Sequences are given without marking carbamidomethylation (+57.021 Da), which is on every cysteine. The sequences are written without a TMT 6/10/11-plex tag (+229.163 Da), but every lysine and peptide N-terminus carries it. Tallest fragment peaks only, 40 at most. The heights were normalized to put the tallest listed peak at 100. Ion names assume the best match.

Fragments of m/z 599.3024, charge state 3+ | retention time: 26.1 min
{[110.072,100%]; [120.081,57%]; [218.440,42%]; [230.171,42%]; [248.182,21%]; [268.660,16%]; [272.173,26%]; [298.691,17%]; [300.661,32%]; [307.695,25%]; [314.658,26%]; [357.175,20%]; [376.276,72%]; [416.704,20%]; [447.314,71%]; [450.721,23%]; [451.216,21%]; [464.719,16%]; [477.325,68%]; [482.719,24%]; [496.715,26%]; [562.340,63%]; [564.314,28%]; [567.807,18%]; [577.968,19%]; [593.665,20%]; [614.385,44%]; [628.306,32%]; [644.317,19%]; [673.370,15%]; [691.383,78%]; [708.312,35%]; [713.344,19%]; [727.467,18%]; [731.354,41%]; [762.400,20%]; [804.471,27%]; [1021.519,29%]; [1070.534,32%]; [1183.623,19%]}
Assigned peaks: 376.28 [y_1], 447.31 [y_2], 562.34 [y_3], 691.38 [y_4], 804.47 [y_5], 1021.52 [y_7], 628.31 [b_3], 314.66 [b_3++], 416.70 [b_5++], 496.72 [b_6++], 673.37 [y_4-H2O], 644.32 [y_9-H2O++], 577.97 [p-CH4SO+++], 110.07 [immonium H], 120.08 [immonium F], 230.17 [cleaved tag]
Best match: M[Oxidation]NHFGCLEDAK, 0.99
Modified residues: oxidation on M1
Chemical formula: C71[13C]8H124N18[15N]2O23S2
Monoisotopic mass: 1794.8799 Da
Precursor error: +3.1 ppm
Intensity explained: 52%
Backbone bonds with an ion: 8 of 10
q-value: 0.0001
From protein: Poly [ADP-ribose] polymerase (Parp3, A0A8I5ZLL0)
Protein's organism: Rattus norvegicus
Precursor neutral mass: 1794.885 Da
Probably mixed in: GDNQSPIELHTK, charge 3, m/z 599.67; its peaks: 477.33 [y_2], 614.39 [y_3], 727.47 [y_4], 731.35 [b_5], 1070.53 [b_8], 1183.62 [b_9]

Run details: The specimen is from Rattus norvegicus. The sample: material: adenohypophysis; multiplexed conditions: negative control and GnRH (gonadorelin) treated. Digestion: trypsin. Fragment spectra were generated by HCD and measured on Q Exactive HF.